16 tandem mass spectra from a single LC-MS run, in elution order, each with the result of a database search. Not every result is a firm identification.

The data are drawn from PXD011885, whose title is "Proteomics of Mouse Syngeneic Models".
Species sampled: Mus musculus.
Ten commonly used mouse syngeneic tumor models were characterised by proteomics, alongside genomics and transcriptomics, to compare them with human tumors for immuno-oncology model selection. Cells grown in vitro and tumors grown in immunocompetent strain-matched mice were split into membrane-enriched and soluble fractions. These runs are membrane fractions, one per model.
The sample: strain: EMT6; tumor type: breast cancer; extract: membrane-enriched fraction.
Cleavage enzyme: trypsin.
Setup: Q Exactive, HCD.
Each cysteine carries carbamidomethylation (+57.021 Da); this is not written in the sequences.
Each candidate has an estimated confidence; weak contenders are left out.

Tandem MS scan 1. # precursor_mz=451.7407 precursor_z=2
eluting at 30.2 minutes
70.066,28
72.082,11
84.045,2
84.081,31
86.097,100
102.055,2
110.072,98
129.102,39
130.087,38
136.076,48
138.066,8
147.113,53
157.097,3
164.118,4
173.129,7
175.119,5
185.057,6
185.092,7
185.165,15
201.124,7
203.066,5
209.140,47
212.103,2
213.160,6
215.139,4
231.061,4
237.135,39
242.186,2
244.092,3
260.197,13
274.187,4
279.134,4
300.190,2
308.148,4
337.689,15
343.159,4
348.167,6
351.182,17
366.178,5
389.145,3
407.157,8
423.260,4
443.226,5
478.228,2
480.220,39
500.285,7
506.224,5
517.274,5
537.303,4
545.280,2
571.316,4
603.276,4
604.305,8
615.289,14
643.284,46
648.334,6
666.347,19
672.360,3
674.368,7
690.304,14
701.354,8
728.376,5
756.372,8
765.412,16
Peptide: HVENYLK
Est. probability: 99%
Precursor mass error: +1.2 ppm; Matched intensity: 77%; Bonds covered: 6 of 6
Identified fragments: y1 +K at 147.113; y2 +L at 260.197; y3 +Y at 423.260; y4 +N at 537.303; y5 +E at 666.347; y6 +V at 765.412; b2 +HV at 237.135; b3 +E at 366.178; b4 +N at 480.220; b5 +Y at 643.284; b6 +L at 756.372; y1-H2O at 129.102; y1-NH3 at 130.087; y2-H2O at 242.186; y5-H2O at 648.334; b3-H2O at 348.167; a2 at 209.140; a5 at 615.289; a6 at 728.376; precursor-NH3^2+ at 443.226; int(EN) at 244.092; int(VEN) at 343.159; int(ENY-H2O) at 389.145; int(ENY) at 407.157; int(VENY) at 506.224; imm(V) at 72.082; imm(E-H2O) at 84.045; imm(K-NH3) at 84.081; imm(L/I) at 86.097; imm(E) at 102.055; imm(H) at 110.072; imm(Y) at 136.076

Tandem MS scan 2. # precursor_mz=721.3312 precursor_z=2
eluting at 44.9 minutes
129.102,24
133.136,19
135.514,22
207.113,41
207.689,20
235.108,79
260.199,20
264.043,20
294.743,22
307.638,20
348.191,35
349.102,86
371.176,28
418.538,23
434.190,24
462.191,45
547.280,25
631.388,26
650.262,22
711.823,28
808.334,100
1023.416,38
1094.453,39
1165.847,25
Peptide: SFIASQGTGNSCGR
Est. probability: 90%
Precursor mass error: +4.3 ppm; Matched intensity: 43%; Bonds covered: 5 of 13
Identified fragments: y6 at 650.262; y8 +GT at 808.334; y10 +SQ at 1023.416; y11 +A at 1094.453; b2 +SF at 235.108; b3 +I at 348.191; a2 at 207.113

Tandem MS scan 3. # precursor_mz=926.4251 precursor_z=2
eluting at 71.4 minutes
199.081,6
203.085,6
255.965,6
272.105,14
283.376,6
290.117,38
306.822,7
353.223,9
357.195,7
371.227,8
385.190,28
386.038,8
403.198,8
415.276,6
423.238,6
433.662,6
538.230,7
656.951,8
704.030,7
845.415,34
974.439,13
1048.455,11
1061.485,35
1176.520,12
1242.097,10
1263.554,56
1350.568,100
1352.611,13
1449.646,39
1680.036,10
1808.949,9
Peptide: AMSLVSSDSEGEQNELR
Est. probability: 99%
Precursor mass error: +2.2 ppm; Matched intensity: 72%; Bonds covered: 9 of 16
Identified fragments: y7 at 845.415; y8 +E at 974.439; y9 +S at 1061.485; y10 +D at 1176.520; y11 +S at 1263.554; y12 +S at 1350.568; y13 +V at 1449.646; b2 +AM at 203.085; b3 +S at 290.117; b4 +L at 403.198; b3-H2O at 272.105; b4-H2O at 385.190

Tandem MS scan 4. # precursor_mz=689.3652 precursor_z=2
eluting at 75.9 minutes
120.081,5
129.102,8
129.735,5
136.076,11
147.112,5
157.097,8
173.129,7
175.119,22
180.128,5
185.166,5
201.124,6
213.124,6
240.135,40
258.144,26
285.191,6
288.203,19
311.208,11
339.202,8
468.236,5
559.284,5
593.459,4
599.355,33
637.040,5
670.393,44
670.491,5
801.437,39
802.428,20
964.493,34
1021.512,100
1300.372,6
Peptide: VGTVGYMAPEVVR
Est. probability: 99%
Precursor mass error: +2.6 ppm; Matched intensity: 78%; Bonds covered: 8 of 12
Identified fragments: y1 +R at 175.119; y5 at 599.355; y6 +A at 670.393; y7 +M at 801.437; y8 +Y at 964.493; y9 +G at 1021.512; b2 +VG at 157.097; b3 +T at 258.144; b3-H2O at 240.135; b4-H2O at 339.202; b6-H2O at 559.284; a2 at 129.102; int(TV-CO) at 173.129; int(TV) at 201.124; imm(Y) at 136.076

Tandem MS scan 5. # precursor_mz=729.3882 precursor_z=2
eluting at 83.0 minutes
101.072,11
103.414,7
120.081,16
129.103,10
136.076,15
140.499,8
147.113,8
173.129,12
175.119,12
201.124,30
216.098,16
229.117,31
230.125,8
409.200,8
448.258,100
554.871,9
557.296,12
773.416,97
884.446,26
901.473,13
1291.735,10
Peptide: VETNLQPEVPGFK
Est. probability: 90%
Precursor mass error: +3.9 ppm; Matched intensity: 81%; Bonds covered: 5 of 12
Identified fragments: y1 +K at 147.113; y4 +PGF at 448.258; y7 +PEV at 773.416; y8 +Q at 901.473; b2 +VE at 229.117; b5 +TNL at 557.296; y1-H2O at 129.103; y8-NH3 at 884.446; a2 at 201.124; int(TN) at 216.098; imm(Q) at 101.072; imm(F) at 120.081

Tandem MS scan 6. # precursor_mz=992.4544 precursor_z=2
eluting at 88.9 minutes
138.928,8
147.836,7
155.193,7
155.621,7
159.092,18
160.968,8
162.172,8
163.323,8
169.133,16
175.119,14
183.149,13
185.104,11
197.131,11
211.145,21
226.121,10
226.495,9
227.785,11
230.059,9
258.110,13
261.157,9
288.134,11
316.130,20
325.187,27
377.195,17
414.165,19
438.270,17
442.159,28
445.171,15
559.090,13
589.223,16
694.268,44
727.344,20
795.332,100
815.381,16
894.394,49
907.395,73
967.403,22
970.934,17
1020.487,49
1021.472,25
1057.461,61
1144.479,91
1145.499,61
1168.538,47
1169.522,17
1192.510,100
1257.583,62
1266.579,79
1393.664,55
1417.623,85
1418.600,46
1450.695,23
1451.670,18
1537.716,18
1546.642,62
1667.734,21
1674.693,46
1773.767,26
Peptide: LPVQECLSYVTCAQCR
Est. probability: 90%
Precursor mass error: -3.5 ppm; Matched intensity: 46%; Bonds covered: 12 of 15
Identified fragments: y1 +R at 175.119; y5 at 694.268; y6 +T at 795.332; y7 +V at 894.394; y8 +Y at 1057.461; y9 +S at 1144.479; y10 +L at 1257.583; y11 +C at 1417.623; y12 +E at 1546.642; y13 +Q at 1674.693; y14 +V at 1773.767; b2 +LP at 211.145; b4 +VQ at 438.270; b6 +EC at 727.344; b12 at 1450.695; a2 at 183.149; int(PV-CO) at 169.133; int(PV) at 197.131; int(QE) at 258.110; int(PVQ) at 325.187

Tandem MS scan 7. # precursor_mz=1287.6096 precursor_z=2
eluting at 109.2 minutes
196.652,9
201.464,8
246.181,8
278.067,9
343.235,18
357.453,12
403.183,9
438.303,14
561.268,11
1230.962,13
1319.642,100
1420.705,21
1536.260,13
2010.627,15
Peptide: SVSDSILECYTPAQTTSDEFPVK
Est. probability: 60%
Identified fragments: y2 +VK at 246.181; y3 +P at 343.235; y12 at 1319.642; y13 +T at 1420.705; int(SDSI) at 403.183

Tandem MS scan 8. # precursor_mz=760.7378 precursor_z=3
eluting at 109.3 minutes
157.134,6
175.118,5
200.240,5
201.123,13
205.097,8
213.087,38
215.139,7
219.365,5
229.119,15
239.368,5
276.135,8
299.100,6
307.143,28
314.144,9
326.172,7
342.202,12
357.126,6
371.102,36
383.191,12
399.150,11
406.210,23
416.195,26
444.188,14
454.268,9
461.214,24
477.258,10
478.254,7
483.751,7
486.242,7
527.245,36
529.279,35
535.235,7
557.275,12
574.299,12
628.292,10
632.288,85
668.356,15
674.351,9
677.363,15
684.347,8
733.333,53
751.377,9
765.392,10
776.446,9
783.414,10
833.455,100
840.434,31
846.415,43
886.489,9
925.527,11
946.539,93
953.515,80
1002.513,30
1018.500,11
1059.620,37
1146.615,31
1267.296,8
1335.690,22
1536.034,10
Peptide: AIFQHSVGLPDLGVLTPEDGKS
Est. probability: 90%
Precursor mass error: +5.2 ppm; Matched intensity: 47%; Bonds covered: 10 of 21
Identified fragments: y5 at 535.235; y6 +P at 632.288; y7 +T at 733.333; y8 +L at 846.415; y10 +GV at 1002.513; b6 at 684.347; b7 +V at 783.414; b8 +G at 840.434; b9 +L at 953.515; b9^2+ at 477.258; b13 at 1335.690; b13^2+ at 668.356; b7-H2O at 765.392; b11-H2O^2+ at 574.299; a2 at 157.134; a9 at 925.527; int(DL-CO) at 201.123; int(PD) at 213.087; int(LT) at 215.139; int(DL) at 229.119; int(LPD) at 326.172; int(GLPD) at 383.191; int(PEDG) at 399.150; int(PEDGK) at 527.245
Apparently also in the isolation window: FGANAILGVSLAVCK (2+), giving b2 at 205.097; b3 at 276.135; y2 at 307.143; y3 at 406.210; b5 at 461.214; y6 at 677.363; y8 at 833.455; y9 at 946.539; y10 at 1059.620

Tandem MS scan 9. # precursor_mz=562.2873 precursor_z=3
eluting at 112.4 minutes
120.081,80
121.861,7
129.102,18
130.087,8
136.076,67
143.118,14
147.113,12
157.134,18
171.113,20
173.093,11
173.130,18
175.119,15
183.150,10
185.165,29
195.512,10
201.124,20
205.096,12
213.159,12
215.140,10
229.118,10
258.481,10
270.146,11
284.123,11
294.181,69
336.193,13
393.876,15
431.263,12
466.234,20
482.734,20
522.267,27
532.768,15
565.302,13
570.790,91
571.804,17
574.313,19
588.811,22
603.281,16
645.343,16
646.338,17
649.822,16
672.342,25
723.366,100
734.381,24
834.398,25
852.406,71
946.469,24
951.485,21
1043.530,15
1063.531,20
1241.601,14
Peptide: EGYVLTAVEGTVGDFK
Est. probability: 90%
Precursor mass error: +2.7 ppm; Matched intensity: 56%; Bonds covered: 7 of 15
Identified fragments: y1 +K at 147.113; y2 +F at 294.181; y4 +GD at 466.234; y5 +V at 565.302; y7 +GT at 723.366; y8 +E at 852.406; y9 +V at 951.485; b7 at 734.381; y1-H2O at 129.102; y1-NH3 at 130.087; y8-H2O at 834.398; int(AV-CO) at 143.118; int(AV) at 171.113; int(TA) at 173.093; int(TV-CO) at 173.130; int(VL-CO) at 185.165; int(TV) at 201.124; int(VL) at 213.159; int(LT) at 215.140; int(VE) at 229.118; imm(F) at 120.081; imm(Y) at 136.076

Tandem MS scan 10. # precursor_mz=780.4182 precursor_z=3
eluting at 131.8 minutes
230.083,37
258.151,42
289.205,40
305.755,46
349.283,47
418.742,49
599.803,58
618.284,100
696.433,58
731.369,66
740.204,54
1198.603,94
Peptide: QLVEIILTACPQELIQAEDR
Est. probability: 60%
Identified fragments: y5 at 618.284; y6 +I at 731.369; y10 at 1198.603; y10^2+ at 599.803; b6 at 696.433

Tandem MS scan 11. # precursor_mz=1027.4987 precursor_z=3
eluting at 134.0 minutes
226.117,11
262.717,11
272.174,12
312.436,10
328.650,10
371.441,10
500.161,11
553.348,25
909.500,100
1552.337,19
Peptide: NDIGTSGYSQEVVCYTLGNIPQMPLAPR
Est. probability: 60%
Identified fragments: y2 +PR at 272.174; y5 +PLA at 553.348; y8 +PQM at 909.500; int(PQ) at 226.117

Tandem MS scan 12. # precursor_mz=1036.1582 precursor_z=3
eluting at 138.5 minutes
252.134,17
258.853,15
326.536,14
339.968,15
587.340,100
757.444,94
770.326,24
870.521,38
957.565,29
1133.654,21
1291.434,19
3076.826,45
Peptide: DLSDFPSLENGTGTNDEDELSLGLPTELK
Est. probability: 60%
Identified fragments: y5 at 587.340; y7 +GL at 757.444; y8 +L at 870.521; y9 +S at 957.565

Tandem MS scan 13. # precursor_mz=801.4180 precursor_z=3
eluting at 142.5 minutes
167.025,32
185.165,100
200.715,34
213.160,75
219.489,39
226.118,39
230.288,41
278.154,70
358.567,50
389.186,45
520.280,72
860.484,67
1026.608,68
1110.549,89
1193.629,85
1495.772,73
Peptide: VLAGDPQNISDVDAFNLLLEMK
Est. probability: 90%
Precursor mass error: +5.1 ppm; Matched intensity: 65%; Bonds covered: 6 of 21
Identified fragments: y2 +MK at 278.154; y4 +LE at 520.280; y7 +NLL at 860.484; y10 +DAF at 1193.629; b2 +VL at 213.160; b11 at 1110.549; y3-H2O at 389.186; a2 at 185.165; int(PQ) at 226.118

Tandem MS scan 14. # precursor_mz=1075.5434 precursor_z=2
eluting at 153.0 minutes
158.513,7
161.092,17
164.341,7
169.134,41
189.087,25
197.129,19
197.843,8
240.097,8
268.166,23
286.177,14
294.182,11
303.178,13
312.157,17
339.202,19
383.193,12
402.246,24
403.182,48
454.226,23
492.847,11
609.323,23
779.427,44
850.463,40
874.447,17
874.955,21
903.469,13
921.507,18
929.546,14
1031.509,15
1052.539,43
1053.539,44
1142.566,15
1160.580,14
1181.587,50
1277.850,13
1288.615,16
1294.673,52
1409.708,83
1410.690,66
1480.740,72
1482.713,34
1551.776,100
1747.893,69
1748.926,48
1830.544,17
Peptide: TSVDPVAADLEMAAGLSDIFK
Est. probability: 99%
Precursor mass error: +5.1 ppm; Matched intensity: 71%; Bonds covered: 13 of 20
Identified fragments: y2 +FK at 294.182; y5 +SDI at 609.323; y7 +GL at 779.427; y8 +A at 850.463; y9 +A at 921.507; y10 +M at 1052.539; y11 +E at 1181.587; y12 +L at 1294.673; y13 +D at 1409.708; y14 +A at 1480.740; y15 +A at 1551.776; y17 +PV at 1747.893; y17^2+ at 874.447; b2 +TS at 189.087; b4 +VD at 403.182; a2 at 161.092; int(PV-CO) at 169.134; int(PV) at 197.129; int(PVA) at 268.166; int(VDP) at 312.157; int(PVAA) at 339.202; int(DPVA) at 383.193; y17^2+ iso1 at 874.955; y10 iso1 at 1053.539

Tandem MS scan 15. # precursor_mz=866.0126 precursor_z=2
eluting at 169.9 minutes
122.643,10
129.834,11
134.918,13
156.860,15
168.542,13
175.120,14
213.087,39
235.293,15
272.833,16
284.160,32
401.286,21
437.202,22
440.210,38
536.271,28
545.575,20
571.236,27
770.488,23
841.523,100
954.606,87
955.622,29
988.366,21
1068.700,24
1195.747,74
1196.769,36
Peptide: [Gln->pyro-Glu]-QLPDVQLLAQQLLLR
Est. probability: 99%
Precursor mass error: +0.9 ppm; Matched intensity: 61%; Bonds covered: 7 of 14
Identified fragments: y1 +R at 175.120; y3 +LL at 401.286; y6 +QQL at 770.488; y7 +A at 841.523; y8 +L at 954.606; y10 +QL at 1195.747; b4 at 437.202; b5 +V at 536.271; int(PD) at 213.087; int(PDVQ) at 440.210

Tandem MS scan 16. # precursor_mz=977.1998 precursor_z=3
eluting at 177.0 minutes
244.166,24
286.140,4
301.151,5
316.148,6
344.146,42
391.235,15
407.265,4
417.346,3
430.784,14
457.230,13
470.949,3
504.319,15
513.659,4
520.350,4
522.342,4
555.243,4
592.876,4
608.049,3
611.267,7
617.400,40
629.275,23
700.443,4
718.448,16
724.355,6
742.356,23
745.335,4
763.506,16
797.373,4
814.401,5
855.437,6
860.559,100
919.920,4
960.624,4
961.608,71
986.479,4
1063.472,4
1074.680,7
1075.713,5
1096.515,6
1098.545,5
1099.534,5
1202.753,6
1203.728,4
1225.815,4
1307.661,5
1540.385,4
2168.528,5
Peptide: DDLLGDILQDLNTETAQITPPPVLIPK
Est. probability: 90%
Precursor mass error: +2.7 ppm; Matched intensity: 82%; Bonds covered: 12 of 26
Identified fragments: y2 +PK at 244.166; y7 at 763.506; y8 +P at 860.559; y8^2+ at 430.784; y9 +T at 961.608; y10 +I at 1074.680; y11 +Q at 1202.753; b3 +DDL at 344.146; b4 +L at 457.230; b6 +GD at 629.275; b7 +I at 742.356; b8 +L at 855.437; b10 +QD at 1098.545; y11-H2O^2+ at 592.876; b6-H2O at 611.267; b7-H2O at 724.355; b12-H2O at 1307.661; a3 at 316.148; int(LGD) at 286.140; int(TAQ) at 301.151; int(PPPV) at 391.235; int(PPVL) at 407.265; int(PPPVL) at 504.319; int(PPVLI) at 520.350; int(PPPVLI) at 617.400